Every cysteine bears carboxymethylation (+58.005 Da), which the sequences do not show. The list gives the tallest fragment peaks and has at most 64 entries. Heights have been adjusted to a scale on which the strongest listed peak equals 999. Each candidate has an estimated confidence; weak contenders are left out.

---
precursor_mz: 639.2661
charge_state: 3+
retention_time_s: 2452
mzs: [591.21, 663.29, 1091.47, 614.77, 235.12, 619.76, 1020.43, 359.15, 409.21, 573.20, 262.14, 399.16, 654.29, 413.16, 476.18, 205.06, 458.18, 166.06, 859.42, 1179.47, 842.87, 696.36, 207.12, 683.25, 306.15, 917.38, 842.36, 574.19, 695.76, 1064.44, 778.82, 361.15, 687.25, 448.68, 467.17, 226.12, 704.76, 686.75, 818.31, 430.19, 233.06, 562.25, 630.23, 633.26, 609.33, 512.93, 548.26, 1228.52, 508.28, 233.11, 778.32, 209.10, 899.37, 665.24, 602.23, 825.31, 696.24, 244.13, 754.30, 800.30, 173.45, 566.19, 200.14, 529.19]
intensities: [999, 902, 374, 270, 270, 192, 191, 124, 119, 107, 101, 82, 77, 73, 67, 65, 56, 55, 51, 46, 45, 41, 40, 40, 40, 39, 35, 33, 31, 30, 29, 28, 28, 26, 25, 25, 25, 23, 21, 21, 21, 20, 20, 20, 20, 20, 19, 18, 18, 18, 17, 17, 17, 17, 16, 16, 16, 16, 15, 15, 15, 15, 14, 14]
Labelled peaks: {"y2 +DK": 262.14, "y3 +F": 409.21, "y4 +V": 508.28, "y5 +T": 609.33, "y6 +S": 696.36, "y7 +Y": 859.42, "y8 +C": 1020.43, "y9 +A": 1091.47, "y10 +H": 1228.52, "y10²⁺": 614.77, "y11²⁺ +P": 663.29, "y13²⁺ +DD": 778.32, "y14²⁺ +K": 842.36, "b2 +CA": 233.06, "b3 +K": 361.15, "b4 +D": 476.18, "b5 +D": 591.21, "b7 +PH": 825.31, "b7²⁺": 413.16, "b8²⁺ +A": 448.68, "b9²⁺ +C": 529.19, "b12²⁺ +YST": 704.76, "b13²⁺ +V": 754.30, "y2-H2O": 244.13, "y11-H2O²⁺": 654.29, "b4-H2O": 458.18, "b5-H2O": 573.20, "b12-H2O²⁺": 695.76, "b12-NH3²⁺": 696.24, "a2": 205.06, "precursor-H2O³⁺": 633.26, "int. AK": 200.14, "int. PH-CO": 207.12, "int. HA": 209.10, "int. PH": 235.12, "int. PHA": 306.15, "int. KDD": 359.15, "int. AKDD": 430.19, "int. PHAC": 467.17, "int. PHACY": 630.23, "y13²⁺ M+1": 778.82, "y14²⁺ M+1": 842.87}
What it could be:
#1 CAKDDPHACYSTVFDK, confident, 99%
PTMs: only the fixed ones | Elemental formula: C81H118N20O30S2 | Theoretical neutral mass: 1914.7764 Da | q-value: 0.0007 | Protein's organism: Bos taurus | Cleavage: one end was not made by the enzyme | Order not fixed by the main ion series: C1-A2, D15-K16

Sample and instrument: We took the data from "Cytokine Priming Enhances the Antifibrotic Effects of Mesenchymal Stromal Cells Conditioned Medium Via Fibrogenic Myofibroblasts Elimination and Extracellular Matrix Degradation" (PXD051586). The sample was sourced from Homo sapiens. Conditioned medium concentrated on 3 kDa filters, protein quantified by Bradford, trypsin digestion; label-free LC-MS/MS on Ultimate 3000 HPLC with Orbitrap Fusion; Mascot search against human SwissProt. The proteins underwent trypsin digestion. Instrument of acquisition: Orbitrap Fusion.